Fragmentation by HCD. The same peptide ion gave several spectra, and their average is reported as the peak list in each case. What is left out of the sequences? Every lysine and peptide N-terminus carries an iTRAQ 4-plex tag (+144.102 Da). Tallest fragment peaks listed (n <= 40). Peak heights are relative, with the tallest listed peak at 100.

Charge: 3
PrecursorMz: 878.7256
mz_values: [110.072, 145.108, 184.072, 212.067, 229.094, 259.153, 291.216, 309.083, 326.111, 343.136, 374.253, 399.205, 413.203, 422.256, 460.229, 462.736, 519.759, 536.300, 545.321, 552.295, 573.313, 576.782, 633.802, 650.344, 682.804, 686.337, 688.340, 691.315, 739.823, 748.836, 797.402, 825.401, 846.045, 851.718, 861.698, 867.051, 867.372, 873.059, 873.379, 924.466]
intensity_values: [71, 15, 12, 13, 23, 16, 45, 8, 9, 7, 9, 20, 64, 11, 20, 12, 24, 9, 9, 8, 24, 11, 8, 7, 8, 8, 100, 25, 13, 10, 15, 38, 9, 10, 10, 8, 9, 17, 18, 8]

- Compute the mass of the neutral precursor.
  The value is 2633.155 Da, the product of (m/z − 1.00728) and 3.

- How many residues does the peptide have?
  Length: 20 residues.

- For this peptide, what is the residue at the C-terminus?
  Lysine [K].

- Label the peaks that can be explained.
  110.072 [imm H], 145.108 [intact tag], 229.094 [NN internal], 259.153 [b1+], 291.216 [y1+], 343.136 [NNN internal], 413.203 [b6++], 422.256 [y2+], 460.229 [b3+], 462.736 [b7++], 519.759 [b8++], 536.300 [y3+], 545.321 [a4+], 573.313 [b4+], 576.782 [b9++], 633.802 [b10++], 650.344 [y4+], 682.804 [b11-NH3++], 688.340 [b5+], 691.315 [b11++], 739.823 [b12-NH3++], 797.402 [a6+], 825.401 [b6+], 873.059 [precursor-NH3+++], 873.379 [precursor-NH3+++ isotope], 924.466 [b7+]

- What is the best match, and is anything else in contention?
  NSNLDHVNNNDNM(ox)NNNNNMK - 0.98

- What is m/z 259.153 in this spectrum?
  The ion observed at m/z 259.153 is b1+. It represents the first residue (N), charge 1+.

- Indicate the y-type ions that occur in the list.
  y1, y2, y3 and y4.

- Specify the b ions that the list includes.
  b1, b3, b4, b5, b6, b7, b8, b9, b10 and b11.